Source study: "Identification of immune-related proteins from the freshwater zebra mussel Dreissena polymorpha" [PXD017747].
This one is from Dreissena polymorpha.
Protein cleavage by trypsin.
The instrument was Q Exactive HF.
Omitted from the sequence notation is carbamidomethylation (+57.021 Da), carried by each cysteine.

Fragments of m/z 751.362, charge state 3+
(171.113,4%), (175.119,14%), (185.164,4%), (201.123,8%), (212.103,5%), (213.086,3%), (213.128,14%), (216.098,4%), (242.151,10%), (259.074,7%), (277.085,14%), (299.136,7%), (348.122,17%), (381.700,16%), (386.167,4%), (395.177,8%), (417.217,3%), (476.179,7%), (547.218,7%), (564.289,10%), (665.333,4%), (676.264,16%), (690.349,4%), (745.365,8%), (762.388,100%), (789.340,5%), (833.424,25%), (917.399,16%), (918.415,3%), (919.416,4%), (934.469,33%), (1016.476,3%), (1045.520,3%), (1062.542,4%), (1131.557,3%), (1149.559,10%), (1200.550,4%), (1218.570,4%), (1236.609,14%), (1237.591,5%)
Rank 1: M(ox)EAQAELQVSSQTAPTFNQR - 0.99
PTMs: oxidation on M1; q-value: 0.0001; Protein: Peroxidasin (DPMN_039541, A0A9D4CW58); Location: 56-75
Annotation: 175.119 is y1, 213.086 is b2-CH4SO, 216.098 is SQ internal, 242.151 is LQ internal, 259.074 is b2-H2O, 277.085 is b2, 348.122 is b3, 381.700 is y6^2, 417.217 is y3, 476.179 is b4, 547.218 is b5, 564.289 is y4, 665.333 is y5, 676.264 is b6, 745.365 is precursor-H2O^3, 762.388 is y6, 789.340 is b7, 833.424 is y7, 917.399 is b8, 934.469 is y8, 1016.476 is b9, 1045.520 is y9-NH3, 1062.542 is y9, 1131.557 is y10-H2O, 1149.559 is y10, 1218.570 is y11-H2O, 1236.609 is y11